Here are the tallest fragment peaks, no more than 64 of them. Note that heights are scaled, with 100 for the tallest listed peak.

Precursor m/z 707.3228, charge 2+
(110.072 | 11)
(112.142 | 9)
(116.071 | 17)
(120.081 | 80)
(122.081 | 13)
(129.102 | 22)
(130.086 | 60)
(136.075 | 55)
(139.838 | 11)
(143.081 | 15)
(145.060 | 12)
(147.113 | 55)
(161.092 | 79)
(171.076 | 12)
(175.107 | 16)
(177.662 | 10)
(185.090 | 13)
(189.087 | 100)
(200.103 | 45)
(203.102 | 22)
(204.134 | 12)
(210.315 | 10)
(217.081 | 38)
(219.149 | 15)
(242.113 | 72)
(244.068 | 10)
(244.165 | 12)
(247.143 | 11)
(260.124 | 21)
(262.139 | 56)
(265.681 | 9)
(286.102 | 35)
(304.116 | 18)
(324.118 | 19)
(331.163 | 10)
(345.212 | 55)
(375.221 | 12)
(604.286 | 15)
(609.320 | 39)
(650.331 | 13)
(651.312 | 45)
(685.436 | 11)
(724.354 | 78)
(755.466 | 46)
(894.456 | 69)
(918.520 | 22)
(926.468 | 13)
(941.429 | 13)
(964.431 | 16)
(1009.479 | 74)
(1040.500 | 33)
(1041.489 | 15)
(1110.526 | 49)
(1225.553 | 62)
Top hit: TSN(deam)TDGIDSFLDK
Confidence: 99%
Competing matches: none in contention
Mods: deamidation on N3; Theoretical neutral mass: 1412.6307 Da; Error: +0.2 ppm; Intensity explained: 57%; Source protein: Long-chain fatty acid transport protein 2 (SLC27A2, O14975); Location: 185-197; Species: Homo sapiens; Precursor neutral mass: 1412.631 Da; Order not fixed by the main ion series: T1-S2, G6-I7, S9-F10
Peak assignments: 147.113: y1 | 262.139: y2 | 375.221: y3 | 609.320: y5 | 724.354: y6 | 894.456: y8 | 1009.479: y9 | 1110.526: y10 | 1225.553: y11 | 189.087: b2 | 304.116: b3 | 129.102: y1-H2O | 130.086: y1-NH3 | 604.286: y11-H2O^2+ | 171.076: b2-H2O | 286.102: b3-H2O | 161.092: a2 | 217.081: int(N(deam)T) | 120.081: imm(F)

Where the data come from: The sample derives from Homo sapiens. Experimental condition: method: Q Exactive, LC-MS/MS. Digestion: trypsin. MS/MS fragmentation: HCD.